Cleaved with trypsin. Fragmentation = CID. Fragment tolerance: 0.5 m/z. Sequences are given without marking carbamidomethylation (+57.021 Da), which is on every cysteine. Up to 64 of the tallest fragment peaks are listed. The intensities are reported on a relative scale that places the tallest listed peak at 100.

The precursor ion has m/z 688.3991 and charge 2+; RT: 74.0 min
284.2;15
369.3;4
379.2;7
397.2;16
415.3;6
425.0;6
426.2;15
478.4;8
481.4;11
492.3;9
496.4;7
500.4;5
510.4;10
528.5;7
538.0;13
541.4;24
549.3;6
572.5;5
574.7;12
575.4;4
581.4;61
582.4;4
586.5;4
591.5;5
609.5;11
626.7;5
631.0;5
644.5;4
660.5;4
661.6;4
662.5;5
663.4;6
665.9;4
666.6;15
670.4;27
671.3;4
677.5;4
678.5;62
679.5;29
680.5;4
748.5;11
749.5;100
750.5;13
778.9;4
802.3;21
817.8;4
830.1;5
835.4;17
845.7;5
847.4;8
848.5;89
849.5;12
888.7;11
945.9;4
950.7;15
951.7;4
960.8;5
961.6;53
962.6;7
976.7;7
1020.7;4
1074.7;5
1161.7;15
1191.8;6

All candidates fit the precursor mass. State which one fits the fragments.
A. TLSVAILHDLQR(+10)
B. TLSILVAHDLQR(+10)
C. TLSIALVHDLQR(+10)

Candidate B. The b and y ion matches total 10 for A, 17 for B and 13 for C.

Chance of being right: 0.99
Interpreted peaks: 426.2 [y3] | 541.4 [y4] | 678.5 [y5] | 749.5 [y6] | 848.5 [y7] | 425.0 [y7++] | 961.6 [y8] | 481.4 [y8++] | 1074.7 [y9] | 538.0 [y9++] | 1161.7 [y10] | 581.4 [y10++] | 415.3 [b4] | 528.5 [b5] | 950.7 [b9] | 1191.8 [b11] | 284.2 [b3-H2O] | 397.2 [b4-H2O] | 510.4 [b5-H2O] | 609.5 [b6-H2O] | 500.4 [a5] | 750.5 [y6 isotope] | 849.5 [y7 isotope] | 951.7 [b9 isotope] | 962.6 [y8 isotope]